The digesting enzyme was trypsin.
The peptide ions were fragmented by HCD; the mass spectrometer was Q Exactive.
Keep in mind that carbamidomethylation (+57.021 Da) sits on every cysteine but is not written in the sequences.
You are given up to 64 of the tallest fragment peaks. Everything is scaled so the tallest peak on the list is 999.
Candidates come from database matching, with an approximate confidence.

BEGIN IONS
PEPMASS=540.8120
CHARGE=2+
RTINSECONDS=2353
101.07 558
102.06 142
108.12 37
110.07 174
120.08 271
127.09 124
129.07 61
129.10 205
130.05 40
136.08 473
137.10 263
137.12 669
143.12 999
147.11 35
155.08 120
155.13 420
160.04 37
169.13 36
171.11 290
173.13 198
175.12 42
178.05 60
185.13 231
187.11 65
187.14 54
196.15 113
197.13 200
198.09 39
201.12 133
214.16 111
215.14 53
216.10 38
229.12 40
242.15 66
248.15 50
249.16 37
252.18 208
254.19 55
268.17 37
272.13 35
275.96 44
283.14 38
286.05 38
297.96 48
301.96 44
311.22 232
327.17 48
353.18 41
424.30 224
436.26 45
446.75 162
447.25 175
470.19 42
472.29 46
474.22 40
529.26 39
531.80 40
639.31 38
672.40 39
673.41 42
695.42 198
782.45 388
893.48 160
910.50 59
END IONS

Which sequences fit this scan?
GLQSGVDIGVK[Label:13C(6)15N(2)], probability 99%

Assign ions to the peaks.
imm Q (101.07), y1-H2O (137.12), a2 (143.12), y1 (155.13), b2 (171.11), y2 (254.19), internal GVD (272.13), y3 (311.22), y4 (424.30), y9-H2O++ (446.75), y9-NH3++ (447.25), parent-H2O++ (531.80), b7-H2O (639.31), y7 (695.42), y8 (782.45), y9-NH3 (893.48), y9 (910.50)

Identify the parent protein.
Calponin-2 (CNN2, Q99439, Homo sapiens), residues 135 to 145.

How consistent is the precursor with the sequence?
Expected m/z 540.8106; deviation +2.6 ppm.

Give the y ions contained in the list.
y1, y2, y3, y4, y7, y8 and y9.